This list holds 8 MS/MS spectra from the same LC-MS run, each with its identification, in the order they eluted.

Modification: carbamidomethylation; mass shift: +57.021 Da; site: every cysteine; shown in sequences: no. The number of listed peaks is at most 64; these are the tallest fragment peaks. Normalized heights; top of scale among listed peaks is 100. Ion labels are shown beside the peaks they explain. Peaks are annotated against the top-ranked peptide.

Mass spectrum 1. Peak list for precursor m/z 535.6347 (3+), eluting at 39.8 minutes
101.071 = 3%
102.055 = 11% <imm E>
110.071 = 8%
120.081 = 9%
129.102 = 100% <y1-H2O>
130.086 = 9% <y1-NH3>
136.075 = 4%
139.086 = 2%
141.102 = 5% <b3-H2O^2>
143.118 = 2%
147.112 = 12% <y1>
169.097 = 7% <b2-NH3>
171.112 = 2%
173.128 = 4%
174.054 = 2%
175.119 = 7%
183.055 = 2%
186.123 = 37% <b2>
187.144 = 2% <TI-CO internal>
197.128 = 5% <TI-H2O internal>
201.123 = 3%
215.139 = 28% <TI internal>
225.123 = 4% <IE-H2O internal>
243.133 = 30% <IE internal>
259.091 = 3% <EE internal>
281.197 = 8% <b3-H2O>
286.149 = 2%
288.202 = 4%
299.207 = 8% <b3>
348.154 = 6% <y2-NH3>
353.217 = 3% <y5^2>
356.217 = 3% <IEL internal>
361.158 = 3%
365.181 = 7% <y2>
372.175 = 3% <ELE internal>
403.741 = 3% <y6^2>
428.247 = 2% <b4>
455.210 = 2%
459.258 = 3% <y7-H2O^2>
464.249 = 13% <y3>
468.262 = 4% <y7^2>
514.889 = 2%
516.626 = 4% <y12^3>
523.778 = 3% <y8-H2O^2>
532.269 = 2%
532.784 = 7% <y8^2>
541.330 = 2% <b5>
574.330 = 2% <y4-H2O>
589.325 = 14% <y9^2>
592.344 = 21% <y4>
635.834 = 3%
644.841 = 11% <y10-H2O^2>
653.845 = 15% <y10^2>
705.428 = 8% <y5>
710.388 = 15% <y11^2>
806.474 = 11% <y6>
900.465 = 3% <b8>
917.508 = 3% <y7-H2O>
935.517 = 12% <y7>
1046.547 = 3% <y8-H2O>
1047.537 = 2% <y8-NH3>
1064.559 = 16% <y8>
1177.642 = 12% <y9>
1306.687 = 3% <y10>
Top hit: GKIELEETIKVW[+31.9898]K (high)
Protein match: NADH dehydrogenase [ubiquinone] 1 alpha subcomplex subunit 6 (NDUFA6, P56556) | Protein positions: 86-98 | Measured neutral mass: 1603.882 Da

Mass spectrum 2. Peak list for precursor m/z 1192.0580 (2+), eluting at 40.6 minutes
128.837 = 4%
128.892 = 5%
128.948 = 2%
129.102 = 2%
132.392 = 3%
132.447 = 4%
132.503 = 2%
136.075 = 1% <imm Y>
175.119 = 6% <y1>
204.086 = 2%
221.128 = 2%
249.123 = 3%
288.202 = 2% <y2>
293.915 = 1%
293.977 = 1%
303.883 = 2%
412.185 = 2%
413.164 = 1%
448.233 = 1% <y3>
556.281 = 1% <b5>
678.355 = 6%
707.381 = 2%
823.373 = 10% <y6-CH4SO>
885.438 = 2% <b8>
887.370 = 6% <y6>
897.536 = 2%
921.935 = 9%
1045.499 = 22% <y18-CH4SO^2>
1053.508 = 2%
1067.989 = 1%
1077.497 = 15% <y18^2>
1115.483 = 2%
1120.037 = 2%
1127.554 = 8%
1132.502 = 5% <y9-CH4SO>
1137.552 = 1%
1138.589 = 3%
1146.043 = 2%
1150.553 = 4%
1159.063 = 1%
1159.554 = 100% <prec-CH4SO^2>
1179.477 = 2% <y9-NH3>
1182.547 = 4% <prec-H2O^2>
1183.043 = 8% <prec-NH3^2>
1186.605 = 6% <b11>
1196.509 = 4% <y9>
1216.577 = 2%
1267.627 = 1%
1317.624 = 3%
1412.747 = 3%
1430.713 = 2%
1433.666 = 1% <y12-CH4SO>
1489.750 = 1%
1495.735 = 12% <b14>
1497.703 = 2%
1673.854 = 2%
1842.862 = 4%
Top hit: LDGNRISETSLPPDM[+15.9949]YECLR selected as M+1 (high)
Protein match: Lumican (LUM, P51884) | Protein positions: 311-330 | Measured neutral mass: 2382.101 Da (M+1 peak)

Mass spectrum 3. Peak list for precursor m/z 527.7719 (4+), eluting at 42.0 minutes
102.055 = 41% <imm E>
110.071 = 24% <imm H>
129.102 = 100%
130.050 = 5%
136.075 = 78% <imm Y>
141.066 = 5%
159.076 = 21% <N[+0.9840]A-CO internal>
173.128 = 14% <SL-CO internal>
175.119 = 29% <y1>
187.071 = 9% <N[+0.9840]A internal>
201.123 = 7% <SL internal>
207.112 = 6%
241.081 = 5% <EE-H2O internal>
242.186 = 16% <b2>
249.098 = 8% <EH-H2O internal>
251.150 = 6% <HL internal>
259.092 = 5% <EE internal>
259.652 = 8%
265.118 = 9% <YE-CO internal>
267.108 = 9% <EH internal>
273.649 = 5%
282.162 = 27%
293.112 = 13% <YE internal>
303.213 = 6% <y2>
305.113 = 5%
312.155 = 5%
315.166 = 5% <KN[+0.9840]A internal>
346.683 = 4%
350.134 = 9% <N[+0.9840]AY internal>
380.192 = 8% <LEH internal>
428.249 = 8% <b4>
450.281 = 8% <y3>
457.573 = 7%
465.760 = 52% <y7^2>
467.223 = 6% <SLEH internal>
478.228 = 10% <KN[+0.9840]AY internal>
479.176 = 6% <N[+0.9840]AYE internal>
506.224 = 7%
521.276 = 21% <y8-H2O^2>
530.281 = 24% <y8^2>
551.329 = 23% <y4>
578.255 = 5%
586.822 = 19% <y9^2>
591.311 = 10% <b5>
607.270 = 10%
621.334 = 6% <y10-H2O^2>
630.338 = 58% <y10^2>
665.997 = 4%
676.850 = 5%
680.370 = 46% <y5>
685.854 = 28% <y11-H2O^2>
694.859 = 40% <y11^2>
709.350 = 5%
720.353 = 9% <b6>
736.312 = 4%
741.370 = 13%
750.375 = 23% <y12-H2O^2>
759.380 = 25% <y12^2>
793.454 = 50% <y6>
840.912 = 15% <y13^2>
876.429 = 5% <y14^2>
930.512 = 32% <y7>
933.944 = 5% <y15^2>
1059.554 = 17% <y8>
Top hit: LKN[+0.9840]AYEESLEHLETFKR (very high)
Measured neutral mass: 2107.058 Da

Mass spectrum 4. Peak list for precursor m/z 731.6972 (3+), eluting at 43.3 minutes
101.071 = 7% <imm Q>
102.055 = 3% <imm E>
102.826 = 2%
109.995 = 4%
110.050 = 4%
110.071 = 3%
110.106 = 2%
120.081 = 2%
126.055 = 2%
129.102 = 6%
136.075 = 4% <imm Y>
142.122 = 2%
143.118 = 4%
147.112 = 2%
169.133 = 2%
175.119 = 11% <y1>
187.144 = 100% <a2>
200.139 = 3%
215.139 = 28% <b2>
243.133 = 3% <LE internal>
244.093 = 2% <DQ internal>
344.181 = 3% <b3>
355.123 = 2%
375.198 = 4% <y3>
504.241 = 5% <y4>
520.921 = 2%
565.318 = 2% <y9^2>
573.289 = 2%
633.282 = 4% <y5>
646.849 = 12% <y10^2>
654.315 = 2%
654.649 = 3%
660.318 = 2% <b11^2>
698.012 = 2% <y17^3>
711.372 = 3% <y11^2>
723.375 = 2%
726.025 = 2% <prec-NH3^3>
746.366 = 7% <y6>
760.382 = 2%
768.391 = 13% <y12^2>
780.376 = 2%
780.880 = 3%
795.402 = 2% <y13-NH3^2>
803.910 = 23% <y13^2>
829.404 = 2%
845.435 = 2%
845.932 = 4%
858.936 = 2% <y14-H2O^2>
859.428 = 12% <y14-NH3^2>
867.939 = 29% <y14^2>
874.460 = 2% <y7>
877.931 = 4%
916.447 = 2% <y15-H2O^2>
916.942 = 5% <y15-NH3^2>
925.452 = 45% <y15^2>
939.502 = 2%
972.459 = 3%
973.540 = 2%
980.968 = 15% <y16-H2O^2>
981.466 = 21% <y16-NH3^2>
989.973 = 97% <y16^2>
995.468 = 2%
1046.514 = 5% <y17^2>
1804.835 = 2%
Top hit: TLEDQANEYRVKLEEAQ[+0.9840]R (very high)
Protein match: Myosin-6 (MYH6, P13533) | Protein positions: 1253-1270 | Measured neutral mass: 2192.070 Da

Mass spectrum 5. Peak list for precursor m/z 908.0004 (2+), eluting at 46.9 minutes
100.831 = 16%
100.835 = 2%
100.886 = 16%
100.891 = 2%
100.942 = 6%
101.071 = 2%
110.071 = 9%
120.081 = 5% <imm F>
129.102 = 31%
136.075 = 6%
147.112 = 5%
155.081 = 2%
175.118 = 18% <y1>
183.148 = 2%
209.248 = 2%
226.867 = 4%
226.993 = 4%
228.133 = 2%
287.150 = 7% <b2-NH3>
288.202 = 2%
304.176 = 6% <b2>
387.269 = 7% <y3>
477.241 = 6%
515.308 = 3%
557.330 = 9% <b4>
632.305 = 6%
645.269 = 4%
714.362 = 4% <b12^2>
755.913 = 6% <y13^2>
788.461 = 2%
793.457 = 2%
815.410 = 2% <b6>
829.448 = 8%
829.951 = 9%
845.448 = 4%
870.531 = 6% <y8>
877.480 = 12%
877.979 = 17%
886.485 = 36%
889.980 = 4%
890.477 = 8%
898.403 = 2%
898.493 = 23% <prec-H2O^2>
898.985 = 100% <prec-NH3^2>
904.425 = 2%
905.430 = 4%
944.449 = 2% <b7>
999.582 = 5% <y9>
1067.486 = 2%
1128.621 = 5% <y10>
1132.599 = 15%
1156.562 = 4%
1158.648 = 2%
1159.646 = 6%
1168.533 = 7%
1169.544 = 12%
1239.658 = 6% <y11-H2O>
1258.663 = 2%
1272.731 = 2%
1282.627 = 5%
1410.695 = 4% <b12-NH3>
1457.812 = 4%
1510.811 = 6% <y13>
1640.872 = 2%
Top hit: FRPREEEALLGEIVR selected as M+1 (very high)
Protein match: Ras-interacting protein 1 (RASIP1, Q5U651) | Protein positions: 547-561 | Measured neutral mass: 1813.986 Da (M+1 peak)

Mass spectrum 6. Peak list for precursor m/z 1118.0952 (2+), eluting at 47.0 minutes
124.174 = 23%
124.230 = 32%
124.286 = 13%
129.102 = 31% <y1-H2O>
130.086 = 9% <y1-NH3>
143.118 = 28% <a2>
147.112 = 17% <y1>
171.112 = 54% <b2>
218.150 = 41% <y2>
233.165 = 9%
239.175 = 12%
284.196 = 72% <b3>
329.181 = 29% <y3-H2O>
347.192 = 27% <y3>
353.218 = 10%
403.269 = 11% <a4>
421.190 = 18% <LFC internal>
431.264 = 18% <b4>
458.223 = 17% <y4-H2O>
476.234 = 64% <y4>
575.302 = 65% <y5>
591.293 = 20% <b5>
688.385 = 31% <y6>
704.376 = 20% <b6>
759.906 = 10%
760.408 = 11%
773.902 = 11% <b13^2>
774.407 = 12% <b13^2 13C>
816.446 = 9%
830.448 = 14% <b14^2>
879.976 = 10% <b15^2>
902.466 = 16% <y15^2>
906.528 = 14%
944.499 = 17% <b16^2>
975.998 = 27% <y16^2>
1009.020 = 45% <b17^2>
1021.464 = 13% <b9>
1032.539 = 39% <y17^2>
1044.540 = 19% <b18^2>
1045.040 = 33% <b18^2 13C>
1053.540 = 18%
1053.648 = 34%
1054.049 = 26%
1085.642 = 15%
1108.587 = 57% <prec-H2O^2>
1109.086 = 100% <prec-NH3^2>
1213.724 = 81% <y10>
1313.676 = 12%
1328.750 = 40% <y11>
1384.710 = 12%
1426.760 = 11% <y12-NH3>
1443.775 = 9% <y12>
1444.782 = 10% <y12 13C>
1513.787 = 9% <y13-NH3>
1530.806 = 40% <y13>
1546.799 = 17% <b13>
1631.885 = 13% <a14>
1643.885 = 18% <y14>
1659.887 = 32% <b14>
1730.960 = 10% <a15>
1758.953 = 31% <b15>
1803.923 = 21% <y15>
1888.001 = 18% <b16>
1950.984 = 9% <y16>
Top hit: AVLFCLSDDKRQIIVEEAK selected as M+1 (very high)
Protein match: Cofilin-2 (CFL2, Q9Y281) | Protein positions: 35-53 | Measured neutral mass: 2234.176 Da (M+1 peak)

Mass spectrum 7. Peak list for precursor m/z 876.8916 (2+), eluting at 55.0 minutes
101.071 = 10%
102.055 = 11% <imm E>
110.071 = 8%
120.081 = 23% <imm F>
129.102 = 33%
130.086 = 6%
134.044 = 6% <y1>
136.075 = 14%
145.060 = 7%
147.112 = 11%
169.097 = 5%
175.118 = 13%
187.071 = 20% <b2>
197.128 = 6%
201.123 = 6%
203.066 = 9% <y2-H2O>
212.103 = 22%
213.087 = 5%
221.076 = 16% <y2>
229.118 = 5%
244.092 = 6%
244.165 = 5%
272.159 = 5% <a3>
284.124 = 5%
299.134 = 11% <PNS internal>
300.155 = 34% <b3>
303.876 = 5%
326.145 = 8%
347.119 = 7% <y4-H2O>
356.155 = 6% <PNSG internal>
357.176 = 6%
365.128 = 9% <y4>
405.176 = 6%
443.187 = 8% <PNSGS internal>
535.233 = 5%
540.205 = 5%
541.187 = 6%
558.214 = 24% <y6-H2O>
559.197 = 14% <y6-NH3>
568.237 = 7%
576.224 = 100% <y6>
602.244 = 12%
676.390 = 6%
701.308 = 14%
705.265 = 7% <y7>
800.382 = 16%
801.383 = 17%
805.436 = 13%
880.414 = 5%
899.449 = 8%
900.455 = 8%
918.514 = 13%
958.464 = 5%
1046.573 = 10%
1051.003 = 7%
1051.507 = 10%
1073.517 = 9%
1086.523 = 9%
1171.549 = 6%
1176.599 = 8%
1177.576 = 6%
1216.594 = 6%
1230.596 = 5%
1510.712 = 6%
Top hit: GELLGCFGLTEPNSGSD (high)
Protein match: Glutaryl-CoA dehydrogenase, mitochondrial (GCDH, Q92947) | Protein positions: 171-187 | Measured neutral mass: 1751.769 Da | Peptide ends: one end was not made by the enzyme

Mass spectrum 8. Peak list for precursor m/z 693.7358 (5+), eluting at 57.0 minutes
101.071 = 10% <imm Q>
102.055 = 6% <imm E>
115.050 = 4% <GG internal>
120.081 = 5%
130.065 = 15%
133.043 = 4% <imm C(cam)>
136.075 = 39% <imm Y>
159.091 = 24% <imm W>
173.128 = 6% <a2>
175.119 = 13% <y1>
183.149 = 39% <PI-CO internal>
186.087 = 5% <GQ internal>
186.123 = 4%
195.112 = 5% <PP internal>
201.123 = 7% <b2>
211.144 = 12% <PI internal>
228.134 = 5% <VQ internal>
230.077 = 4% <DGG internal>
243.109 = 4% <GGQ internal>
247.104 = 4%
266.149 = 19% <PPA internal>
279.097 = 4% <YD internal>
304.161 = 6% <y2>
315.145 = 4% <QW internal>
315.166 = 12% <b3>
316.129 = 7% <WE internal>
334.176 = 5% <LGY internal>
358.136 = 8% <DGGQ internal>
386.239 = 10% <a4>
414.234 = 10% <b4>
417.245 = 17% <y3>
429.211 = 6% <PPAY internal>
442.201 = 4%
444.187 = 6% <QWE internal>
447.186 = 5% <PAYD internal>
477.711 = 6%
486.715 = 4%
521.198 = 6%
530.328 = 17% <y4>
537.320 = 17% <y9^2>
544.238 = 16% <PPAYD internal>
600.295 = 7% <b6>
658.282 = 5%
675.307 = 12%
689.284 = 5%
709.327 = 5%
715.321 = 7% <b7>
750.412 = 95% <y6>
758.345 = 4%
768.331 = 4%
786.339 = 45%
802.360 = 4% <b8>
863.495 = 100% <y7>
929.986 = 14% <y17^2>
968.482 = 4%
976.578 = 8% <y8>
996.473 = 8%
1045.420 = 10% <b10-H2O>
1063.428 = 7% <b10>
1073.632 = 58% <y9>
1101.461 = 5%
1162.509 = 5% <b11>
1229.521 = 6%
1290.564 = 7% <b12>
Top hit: ISNVGEDSCTVQWEPPAYDGGQPILGYILER selected as M+1 (very high)
Protein match: Myosin-binding protein C, cardiac-type (MYBPC3, Q14896) | Protein positions: 780-810 | Measured neutral mass: 3463.643 Da (M+1 peak)

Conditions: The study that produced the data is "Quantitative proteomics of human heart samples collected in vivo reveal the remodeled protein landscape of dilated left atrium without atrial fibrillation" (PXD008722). Sample: Homo sapiens. The digest was prepared with trypsin. Acquired on Q Exactive with HCD.